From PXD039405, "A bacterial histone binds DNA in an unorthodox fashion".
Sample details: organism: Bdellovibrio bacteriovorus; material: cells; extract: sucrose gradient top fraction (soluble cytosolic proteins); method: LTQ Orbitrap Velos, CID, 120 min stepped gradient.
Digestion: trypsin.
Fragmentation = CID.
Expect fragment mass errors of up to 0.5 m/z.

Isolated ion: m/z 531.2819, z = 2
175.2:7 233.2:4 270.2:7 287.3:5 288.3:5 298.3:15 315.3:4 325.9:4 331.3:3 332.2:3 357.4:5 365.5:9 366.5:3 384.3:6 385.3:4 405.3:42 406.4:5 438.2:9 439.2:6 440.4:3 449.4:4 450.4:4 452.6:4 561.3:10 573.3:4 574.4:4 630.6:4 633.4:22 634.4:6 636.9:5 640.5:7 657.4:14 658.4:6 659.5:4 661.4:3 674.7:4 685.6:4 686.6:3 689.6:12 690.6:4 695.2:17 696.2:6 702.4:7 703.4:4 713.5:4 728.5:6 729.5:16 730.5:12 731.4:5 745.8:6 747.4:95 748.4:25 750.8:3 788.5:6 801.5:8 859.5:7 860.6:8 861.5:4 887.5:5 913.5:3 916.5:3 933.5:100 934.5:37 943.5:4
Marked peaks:
mz,ion
175.2,y1 +R
405.3,y3 +MV
633.4,y5 +ID
747.4,y6 +N
933.5,y7 +W
315.3,b2 +KW
657.4,b5 +NID
788.5,b6 +M
887.5,b7 +V
729.5,y6-H2O
365.5,y6-H2O 2+
916.5,y7-NH3
298.3,b2-NH3
287.3,a2
859.5,a7
406.4,y3 13C
634.4,y5 13C
658.4,b5 13C
748.4,y6 13C
934.5,y7 13C
Candidate: KWNIDMVR, 99%
Mods: none | Calculated monoisotopic mass: 1060.5488 Da | Share of listed intensity explained: 64% | Backbone bonds with an ion: 6 of 7 | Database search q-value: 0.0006 | Protein match: Elongation factor G 2 (fusA2, Q6MP77)